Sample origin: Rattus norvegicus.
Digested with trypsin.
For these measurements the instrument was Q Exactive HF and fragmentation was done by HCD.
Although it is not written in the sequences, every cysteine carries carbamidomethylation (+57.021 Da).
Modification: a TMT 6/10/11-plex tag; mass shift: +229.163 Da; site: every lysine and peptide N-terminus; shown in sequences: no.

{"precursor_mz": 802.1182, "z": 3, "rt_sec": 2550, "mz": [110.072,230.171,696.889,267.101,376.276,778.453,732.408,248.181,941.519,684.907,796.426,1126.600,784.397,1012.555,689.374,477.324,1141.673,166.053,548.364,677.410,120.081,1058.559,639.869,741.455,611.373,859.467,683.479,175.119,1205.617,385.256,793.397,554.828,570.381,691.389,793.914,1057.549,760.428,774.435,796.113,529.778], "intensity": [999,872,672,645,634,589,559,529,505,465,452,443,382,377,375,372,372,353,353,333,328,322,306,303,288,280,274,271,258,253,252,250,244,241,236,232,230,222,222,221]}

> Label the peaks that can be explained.
376.276 y1 +K, 477.324 y2 +T, 548.364 y3 +A, 677.410 y4 +E, 778.453 y5 +T, 941.519 y6 +Y, 1012.555 y7 +A, 1126.600 y8 +N, 570.381 b3 +NLI, 1141.673 b8, 639.869 b9^2 +H, 696.889 b10^2 +N, 732.408 b11^2 +A, 796.113 p-18^3, 110.072 imm H, 230.171 whole tag

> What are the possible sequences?
NLIIIETDHNAYTEATK
Certainty: 90%

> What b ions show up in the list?
b3, b8, b9, b10 and b11.

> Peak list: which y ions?
y1, y2, y3, y4, y5, y6, y7 and y8.